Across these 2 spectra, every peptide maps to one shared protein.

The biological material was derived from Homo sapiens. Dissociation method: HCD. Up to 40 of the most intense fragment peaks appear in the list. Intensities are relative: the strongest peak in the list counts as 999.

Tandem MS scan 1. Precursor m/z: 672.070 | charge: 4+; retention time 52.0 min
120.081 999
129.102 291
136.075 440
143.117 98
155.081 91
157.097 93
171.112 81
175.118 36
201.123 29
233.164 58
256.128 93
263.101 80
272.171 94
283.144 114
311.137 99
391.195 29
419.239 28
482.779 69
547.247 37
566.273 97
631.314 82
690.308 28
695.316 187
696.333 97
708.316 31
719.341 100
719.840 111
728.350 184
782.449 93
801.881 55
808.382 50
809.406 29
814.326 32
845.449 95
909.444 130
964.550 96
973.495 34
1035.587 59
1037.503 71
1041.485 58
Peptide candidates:
1. GVYSSDVFDIFPGTYQTLEM(ox)FPR	0.99
Matched peaks:
  120.08 immonium F
  129.10 a(2)
  136.08 immonium Y
  155.08 int(PG)
  157.10 b(2)
  175.12 y(1)
  256.13 int(PGT)
  263.10 int(FD)
  272.17 y(2)
  419.24 y(3)
  547.25 int(PGTYQ)
  566.27 y(4)
  631.31 y(5)-CH4SO
  690.31 b(7)-H2O
  695.32 y(5)
  708.32 b(7)
  719.34 y(12)-H2O++
  719.84 y(12)-NH3++
  728.35 y(12)++
  801.88 y(13)++
  845.45 y(7)-CH4SO
  909.44 y(7)
  1037.50 y(8)

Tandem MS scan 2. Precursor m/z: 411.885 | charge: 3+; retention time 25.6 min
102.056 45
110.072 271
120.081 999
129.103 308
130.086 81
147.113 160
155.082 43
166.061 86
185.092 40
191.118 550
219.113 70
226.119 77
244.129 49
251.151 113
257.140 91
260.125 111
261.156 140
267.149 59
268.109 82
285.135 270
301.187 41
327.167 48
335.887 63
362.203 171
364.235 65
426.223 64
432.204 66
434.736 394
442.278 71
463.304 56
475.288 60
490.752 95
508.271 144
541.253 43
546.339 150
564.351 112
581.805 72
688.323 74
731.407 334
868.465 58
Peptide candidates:
1. AFFHGQALTNK	0.99
Matched peaks:
  110.07 immonium H
  120.08 immonium F
  129.10 y(1)-H2O
  130.09 y(1)-NH3
  147.11 y(1)
  191.12 a(2)
  219.11 b(2)
  244.13 y(2)-NH3
  257.14 int(FH-CO)
  261.16 y(2)
  285.14 int(FH)
  362.20 y(3)
  426.22 y(8)-NH3++
  432.20 int(FFH)
  434.74 y(8)++
  475.29 y(4)
  508.27 y(9)++
  581.81 y(10)++
  688.32 b(6)
  731.41 y(7)
  868.47 y(8)

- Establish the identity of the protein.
  Ceruloplasmin (CP, P00450).

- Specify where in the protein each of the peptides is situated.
  AFFHGQALTNK (297-307), GVYSSDVFDIFPGTYQTLEMFPR (1009-1031).

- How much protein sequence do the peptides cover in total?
  Coverage: 34 of 1065 residues, 3%.